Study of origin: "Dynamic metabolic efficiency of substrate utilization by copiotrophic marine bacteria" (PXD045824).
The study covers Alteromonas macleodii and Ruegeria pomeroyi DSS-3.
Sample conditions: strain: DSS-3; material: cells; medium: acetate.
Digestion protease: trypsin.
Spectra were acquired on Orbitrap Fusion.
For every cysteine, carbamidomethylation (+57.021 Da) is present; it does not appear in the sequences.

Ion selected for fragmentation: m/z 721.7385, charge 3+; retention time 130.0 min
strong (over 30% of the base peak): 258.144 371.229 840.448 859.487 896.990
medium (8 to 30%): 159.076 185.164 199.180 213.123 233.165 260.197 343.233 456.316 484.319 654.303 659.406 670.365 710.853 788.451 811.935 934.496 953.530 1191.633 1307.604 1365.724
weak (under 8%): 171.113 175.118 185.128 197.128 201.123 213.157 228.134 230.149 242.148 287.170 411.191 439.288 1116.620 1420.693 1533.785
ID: no reliable match
Observed mass: 2162.194 Da